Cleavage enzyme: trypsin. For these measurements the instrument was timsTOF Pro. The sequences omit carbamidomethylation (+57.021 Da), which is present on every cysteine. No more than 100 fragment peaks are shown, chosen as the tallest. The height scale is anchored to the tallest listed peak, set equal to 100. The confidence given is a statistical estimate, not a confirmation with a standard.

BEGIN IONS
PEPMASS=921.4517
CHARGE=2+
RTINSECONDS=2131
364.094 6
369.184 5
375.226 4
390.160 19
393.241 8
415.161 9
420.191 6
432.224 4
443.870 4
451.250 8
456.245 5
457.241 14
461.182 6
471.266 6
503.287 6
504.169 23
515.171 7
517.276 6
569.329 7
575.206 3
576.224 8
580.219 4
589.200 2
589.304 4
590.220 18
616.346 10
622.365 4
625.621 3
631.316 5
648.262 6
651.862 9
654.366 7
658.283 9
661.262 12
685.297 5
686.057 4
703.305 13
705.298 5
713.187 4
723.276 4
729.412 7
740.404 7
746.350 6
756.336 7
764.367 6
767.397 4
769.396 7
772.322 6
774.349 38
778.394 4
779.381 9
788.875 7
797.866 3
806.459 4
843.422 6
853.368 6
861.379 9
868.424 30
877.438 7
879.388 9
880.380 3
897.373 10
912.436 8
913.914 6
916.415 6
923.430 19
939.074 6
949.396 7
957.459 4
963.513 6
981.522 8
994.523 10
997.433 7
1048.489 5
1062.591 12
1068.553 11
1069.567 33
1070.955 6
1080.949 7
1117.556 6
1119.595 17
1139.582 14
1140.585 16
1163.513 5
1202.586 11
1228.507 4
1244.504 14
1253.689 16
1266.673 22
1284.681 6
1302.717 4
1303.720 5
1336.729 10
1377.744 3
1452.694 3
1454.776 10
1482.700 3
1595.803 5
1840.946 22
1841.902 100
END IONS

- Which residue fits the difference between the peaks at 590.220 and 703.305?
  The observed gap, 113.085, agrees with the residue mass of leucine or isoleucine (L/I), 113.084.

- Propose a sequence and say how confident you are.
  1. SCAAAELASITTYLADGK (very high, 99%)

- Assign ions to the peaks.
  461.182 -> b5; 503.287 -> y5; 590.220 -> b6; 685.297 -> b7-H2O; 703.305 -> b7; 746.350 -> a8; 756.336 -> b8-H2O; 767.397 -> y7; 774.349 -> b8; 861.379 -> b9; 868.424 -> y8; 912.436 -> prec-H2O++; 963.513 -> y9-H2O; 981.522 -> y9; 1068.553 -> y10; 1139.582 -> y11; 1140.585 -> y11 M+1; 1452.694 -> b14

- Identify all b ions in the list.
  b5, b6, b7, b8, b9 and b14.

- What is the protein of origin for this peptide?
  Uncharacterized protein (AM587_10004340, A0A0W8CW84), residues 1572 to 1589 (other genes whose proteins hold it: 4).

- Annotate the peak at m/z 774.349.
  m/z 774.349: b8, the first 8 residues (SCAAAELA), charge 1+.

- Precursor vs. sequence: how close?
  The error is +0.6 ppm, given a calculated m/z of 921.4511.